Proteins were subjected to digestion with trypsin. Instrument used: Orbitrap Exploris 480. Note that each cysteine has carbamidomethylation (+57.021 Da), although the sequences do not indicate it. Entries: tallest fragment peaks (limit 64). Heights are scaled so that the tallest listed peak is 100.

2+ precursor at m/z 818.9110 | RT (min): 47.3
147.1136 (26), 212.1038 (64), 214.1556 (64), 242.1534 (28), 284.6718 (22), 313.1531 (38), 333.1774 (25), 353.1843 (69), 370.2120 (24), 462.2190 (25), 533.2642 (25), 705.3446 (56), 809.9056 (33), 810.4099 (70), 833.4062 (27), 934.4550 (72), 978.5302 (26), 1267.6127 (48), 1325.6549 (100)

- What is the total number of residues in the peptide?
  Residues: 15.

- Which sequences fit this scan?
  {"QLQFSVTQTAAEGEK": "99%"}

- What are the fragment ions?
  147.11 y(1); 214.16 a(2); 242.15 b(2); 333.18 y(3); 353.18 b(3)-NH3; 370.21 b(3); 462.22 y(4); 533.26 y(5); 705.34 y(7); 809.91 p-H2O 2+; 810.41 p-NH3 2+; 833.41 y(8); 934.46 y(9); 1267.61 y(12)

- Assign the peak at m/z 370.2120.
  Identity of m/z 370.2120: b(3) - the first 3 residues (QLQ), charge 1+.

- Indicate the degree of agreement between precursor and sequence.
  By calculation the m/z is 818.9125, which means an error of -1.8 ppm.

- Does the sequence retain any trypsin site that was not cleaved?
  None were missed.

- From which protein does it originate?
  DNA, SC010 (AO090010000181, Q2TXE2, Aspergillus oryzae), residues 204 to 218.